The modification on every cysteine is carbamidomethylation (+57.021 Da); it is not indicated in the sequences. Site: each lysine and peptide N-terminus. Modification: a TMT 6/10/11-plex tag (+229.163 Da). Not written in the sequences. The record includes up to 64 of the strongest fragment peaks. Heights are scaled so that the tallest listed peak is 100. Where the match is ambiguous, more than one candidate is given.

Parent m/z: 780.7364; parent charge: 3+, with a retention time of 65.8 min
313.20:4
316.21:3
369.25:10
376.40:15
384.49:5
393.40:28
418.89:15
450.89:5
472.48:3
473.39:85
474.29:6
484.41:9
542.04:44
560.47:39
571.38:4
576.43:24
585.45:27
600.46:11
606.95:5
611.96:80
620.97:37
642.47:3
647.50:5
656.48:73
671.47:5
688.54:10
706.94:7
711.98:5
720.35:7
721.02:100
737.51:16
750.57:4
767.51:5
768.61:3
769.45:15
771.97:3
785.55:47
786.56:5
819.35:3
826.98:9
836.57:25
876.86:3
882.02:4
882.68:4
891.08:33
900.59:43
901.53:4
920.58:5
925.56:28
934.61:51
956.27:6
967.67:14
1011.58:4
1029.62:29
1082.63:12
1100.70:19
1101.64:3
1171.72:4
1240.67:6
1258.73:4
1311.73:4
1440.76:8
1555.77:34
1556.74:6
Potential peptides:
* QLEHVMDSAAEDPQSPK - near certain
Modified residues: only the fixed ones
Precursor error: +1.7 ppm
Protein's organism: Homo sapiens
Ion assignments: 376.40 -> y1 | 473.39 -> y2 | 560.47 -> y3 | 688.54 -> y4 | 785.55 -> y5 | 393.40 -> y5++ | 900.59 -> y6 | 450.89 -> y6++ | 1029.62 -> y7 | 1100.70 -> y8 | 1171.72 -> y9 | 1258.73 -> y10 | 600.46 -> b3 | 737.51 -> b4 | 369.25 -> b4++ | 836.57 -> b5 | 418.89 -> b5++ | 967.67 -> b6 | 484.41 -> b6++ | 1082.63 -> b7 | 542.04 -> b7++ | 585.45 -> b8++ | 1240.67 -> b9 | 620.97 -> b9++ | 1311.73 -> b10 | 656.48 -> b10++ | 1440.76 -> b11 | 721.02 -> b11++ | 1555.77 -> b12 | 826.98 -> b13++ | 891.08 -> b14++ | 934.61 -> b15++ | 671.47 -> y4-NH3 | 767.51 -> y5-H2O | 1011.58 -> y7-H2O | 576.43 -> b8-H2O++ | 611.96 -> b9-H2O++ | 647.50 -> b10-H2O++ | 711.98 -> b11-H2O++ | 769.45 -> b12-H2O++ | 882.02 -> b14-H2O++ | 925.56 -> b15-H2O++ | 474.29 -> y2 iso1 | 786.56 -> y5 iso1 | 901.53 -> y6 iso1 | 1101.64 -> y8 iso1 | 1556.74 -> b12 iso1

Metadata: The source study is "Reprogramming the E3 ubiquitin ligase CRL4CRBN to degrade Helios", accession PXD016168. Source species: Homo sapiens. Sample conditions: run type: fraction series; strain: Jurkat; material: cells; health: T-cell acute lymphoblastic leukemia cell line; time: 4 hours; tmt channels: vehicle (DMSO) x3, ALV1 1 µM, ALV2 1 µM; fraction: 24. Proteolytic enzyme: trypsin. Precursors were fragmented using CID; instrument: Orbitrap Fusion Lumos. Fragments were measured at unit resolution, so match them within 0.5 m/z.